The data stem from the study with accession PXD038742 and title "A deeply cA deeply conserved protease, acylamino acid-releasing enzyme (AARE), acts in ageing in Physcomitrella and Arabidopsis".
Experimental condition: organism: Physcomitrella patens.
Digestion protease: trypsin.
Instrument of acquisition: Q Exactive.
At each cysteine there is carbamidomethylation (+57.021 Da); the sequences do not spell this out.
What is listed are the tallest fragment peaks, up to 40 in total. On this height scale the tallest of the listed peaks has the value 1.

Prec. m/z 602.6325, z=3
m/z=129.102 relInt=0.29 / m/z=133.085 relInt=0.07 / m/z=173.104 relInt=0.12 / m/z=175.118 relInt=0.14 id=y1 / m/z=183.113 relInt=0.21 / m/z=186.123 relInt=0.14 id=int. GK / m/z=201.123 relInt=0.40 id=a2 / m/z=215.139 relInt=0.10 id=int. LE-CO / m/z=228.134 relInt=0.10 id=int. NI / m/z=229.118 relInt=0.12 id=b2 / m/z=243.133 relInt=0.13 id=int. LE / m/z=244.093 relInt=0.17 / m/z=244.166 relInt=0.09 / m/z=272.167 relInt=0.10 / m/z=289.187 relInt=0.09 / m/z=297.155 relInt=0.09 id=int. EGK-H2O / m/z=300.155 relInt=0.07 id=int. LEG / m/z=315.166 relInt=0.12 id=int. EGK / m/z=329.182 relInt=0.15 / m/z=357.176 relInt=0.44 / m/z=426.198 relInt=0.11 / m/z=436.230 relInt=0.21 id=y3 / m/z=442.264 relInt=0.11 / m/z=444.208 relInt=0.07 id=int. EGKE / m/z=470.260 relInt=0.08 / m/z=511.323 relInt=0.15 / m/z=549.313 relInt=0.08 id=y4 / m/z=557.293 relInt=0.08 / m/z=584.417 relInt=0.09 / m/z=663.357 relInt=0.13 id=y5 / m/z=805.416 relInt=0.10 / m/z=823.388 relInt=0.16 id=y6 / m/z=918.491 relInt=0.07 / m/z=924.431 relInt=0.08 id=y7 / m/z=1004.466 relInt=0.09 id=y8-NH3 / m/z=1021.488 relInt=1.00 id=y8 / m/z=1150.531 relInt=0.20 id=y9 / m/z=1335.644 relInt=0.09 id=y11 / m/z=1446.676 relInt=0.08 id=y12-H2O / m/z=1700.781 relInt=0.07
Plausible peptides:
1. EVLEGKEPTCNIFNR: confident
Molecular formula: C77H124N22O26S
Calculated monoisotopic mass: 1804.8778 Da
Precursor error: -1.2 ppm
Intensity explained: 58%
Cleavages seen: 10 of 14
Source protein: aspartate-semialdehyde dehydrogenase (LOC112282327, A0A7I3ZHY3)
Precursor neutral mass: 1804.876 Da
Residues the ladder does not order: E1-V2, L3-E4, G5-K6, F13-N14